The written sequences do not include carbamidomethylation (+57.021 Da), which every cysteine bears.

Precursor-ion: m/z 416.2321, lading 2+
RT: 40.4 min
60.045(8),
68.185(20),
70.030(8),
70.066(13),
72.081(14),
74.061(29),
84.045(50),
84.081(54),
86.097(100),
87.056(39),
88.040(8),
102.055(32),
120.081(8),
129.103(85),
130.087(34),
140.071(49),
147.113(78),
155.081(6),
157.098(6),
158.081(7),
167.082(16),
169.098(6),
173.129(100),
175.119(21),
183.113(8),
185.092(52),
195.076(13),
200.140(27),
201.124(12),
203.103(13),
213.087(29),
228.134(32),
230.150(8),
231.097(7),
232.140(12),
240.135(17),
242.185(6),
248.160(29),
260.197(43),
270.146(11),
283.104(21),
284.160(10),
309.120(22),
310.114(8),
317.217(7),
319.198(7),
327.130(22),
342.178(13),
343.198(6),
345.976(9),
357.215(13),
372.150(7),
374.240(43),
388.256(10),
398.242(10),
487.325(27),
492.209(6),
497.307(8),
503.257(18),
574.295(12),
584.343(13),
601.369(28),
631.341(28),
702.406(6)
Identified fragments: y1 (147.113), y2 (260.197), y3 (317.217), y4 (388.256), y6 (631.341), b2 (201.124), y1-H2O (129.103), y1-NH3 (130.087), y2-H2O (242.185), b2-H2O (183.113), a1 (60.045), a2 (173.129), int(NEAG) (372.150), immonium E-H2O (84.045), immonium K-NH3 (84.081), immonium L/I (86.097), immonium N (87.056), immonium E (102.055)
Proposed sequence: SLNEAGIK (high, 90%); else ETNLNIK (very low, 5%)
Modified residues: none; Chemical formula: C35H62N10O13; Calculated monoisotopic mass: 830.4498 Da; Matched intensity: 48%; Protein match: DEAD-box ATP-dependent RNA helicase CshB (cshB, A0A6G4Q2H8); Taxon: Staphylococcus aureus; Observed mass: 830.450 Da

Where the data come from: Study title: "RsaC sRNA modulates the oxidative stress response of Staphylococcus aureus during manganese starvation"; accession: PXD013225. Sample species: Staphylococcus aureus. Sample details: material: cytoplasmic proteins; method: label-free nanoLC-MS/MS. Peptides were generated by digestion with trypsin.